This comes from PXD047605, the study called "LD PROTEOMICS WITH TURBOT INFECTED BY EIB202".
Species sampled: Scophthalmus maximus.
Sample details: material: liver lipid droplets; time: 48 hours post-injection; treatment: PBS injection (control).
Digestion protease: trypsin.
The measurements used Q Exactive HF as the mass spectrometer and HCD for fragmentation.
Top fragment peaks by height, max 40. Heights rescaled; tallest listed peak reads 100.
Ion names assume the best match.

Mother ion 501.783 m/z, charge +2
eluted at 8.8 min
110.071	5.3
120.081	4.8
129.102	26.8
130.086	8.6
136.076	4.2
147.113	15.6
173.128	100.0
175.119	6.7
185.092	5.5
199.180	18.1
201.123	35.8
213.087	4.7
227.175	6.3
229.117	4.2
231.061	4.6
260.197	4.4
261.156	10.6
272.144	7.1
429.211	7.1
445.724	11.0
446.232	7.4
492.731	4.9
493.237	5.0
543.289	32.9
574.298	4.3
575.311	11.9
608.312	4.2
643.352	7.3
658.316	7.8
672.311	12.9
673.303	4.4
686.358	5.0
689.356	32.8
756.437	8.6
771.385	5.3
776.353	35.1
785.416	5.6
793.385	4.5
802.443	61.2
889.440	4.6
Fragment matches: y1 +K at 147.113 | y2 +N at 261.156 | y5 +SNI at 575.311 | y6 +N at 689.356 | y7 +I at 802.443 | b2 +TV at 201.123 | y1-H2O at 129.102 | y1-NH3 at 130.086 | y7-NH3 at 785.416 | a2 at 173.128 | int(INSN) at 429.211
Best hit: TVINSNINK [very high]
Modifications: none; Theoretical neutral mass: 1001.5506 Da; Intensity explained: 57%; Bonds covered: 5 of 8; Precursor neutral mass: 1001.551 Da; Residues whose order the peaks leave open: T1-V2, S5-I7
Probably co-isolated: LLSDQAEAR [z=2] - y1 at 175.119 | b2 at 227.175 | y4 at 446.232 | y5 at 574.298 | y7 at 776.353 | y8 at 889.440